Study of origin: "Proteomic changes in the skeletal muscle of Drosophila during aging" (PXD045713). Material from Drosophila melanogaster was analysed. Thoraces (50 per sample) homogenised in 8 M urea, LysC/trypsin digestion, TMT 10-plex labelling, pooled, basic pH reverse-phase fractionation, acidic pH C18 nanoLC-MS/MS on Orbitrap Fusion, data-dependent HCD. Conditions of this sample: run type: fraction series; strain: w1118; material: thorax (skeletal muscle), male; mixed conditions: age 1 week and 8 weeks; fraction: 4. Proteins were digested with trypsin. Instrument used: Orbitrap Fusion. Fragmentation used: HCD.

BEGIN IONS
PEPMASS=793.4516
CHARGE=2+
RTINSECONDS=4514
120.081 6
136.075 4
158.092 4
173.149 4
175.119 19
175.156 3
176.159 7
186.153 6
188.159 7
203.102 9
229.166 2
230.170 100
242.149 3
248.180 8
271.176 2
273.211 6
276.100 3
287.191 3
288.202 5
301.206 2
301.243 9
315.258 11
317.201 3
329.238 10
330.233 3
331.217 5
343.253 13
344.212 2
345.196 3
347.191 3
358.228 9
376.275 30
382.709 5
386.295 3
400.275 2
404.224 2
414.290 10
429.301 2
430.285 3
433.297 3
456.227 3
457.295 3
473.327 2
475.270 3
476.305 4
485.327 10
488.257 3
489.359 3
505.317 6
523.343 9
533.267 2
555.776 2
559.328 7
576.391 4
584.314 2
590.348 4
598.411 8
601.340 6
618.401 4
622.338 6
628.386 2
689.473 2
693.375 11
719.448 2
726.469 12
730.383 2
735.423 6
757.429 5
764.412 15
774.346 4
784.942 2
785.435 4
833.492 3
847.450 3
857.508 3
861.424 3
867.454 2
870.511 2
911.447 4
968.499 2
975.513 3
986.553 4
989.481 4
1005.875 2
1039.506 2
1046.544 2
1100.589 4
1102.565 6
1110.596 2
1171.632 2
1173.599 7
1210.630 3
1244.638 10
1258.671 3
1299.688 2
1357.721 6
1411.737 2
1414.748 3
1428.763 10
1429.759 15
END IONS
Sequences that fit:
1. [TMT6plex]-VFNYNTLEK[TMT6plex] (0.99)
Elemental formula: C68[13C]8H118N14[15N]2O20
Monoisotopic mass: 1584.8917 Da
Precursor mass error: -1.9 ppm
From protein: Coatomer subunit beta' (beta'COP, O62621)
Protein positions: 83-91
Taxon: Drosophila melanogaster
Ion assignments: 376.28: y(1) +K[TMT6plex], 505.32: y(2) +E, 618.40: y(3) +L, 719.45: y(4) +T, 833.49: y(5) +N, 1110.60: y(7) +NY, 329.24: b(1) +[TMT6plex]-V, 476.31: b(2) +F, 590.35: b(3) +N, 867.45: b(5) +YN, 968.50: b(6) +T, 1210.63: b(8) +LE, 301.24: a(1), 784.94: precursor-17(2+), 120.08: imm F, 136.08: imm Y, 230.17: whole tag
Probable second peptide in the scan: [TMT6plex]-LAALQMENAQLR [z=2] - 175.12: y(1), 288.20: y(2), 414.29: b(2), 485.33: b(3), 598.41: b(4), 601.34: y(5), 726.47: b(5), 730.38: y(6), 857.51: b(6), 861.42: y(7), 986.55: b(7), 989.48: y(8), 1100.59: b(8), 1102.57: y(9), 1171.63: b(9), 1173.60: y(10), 1244.64: y(11), 1299.69: b(10)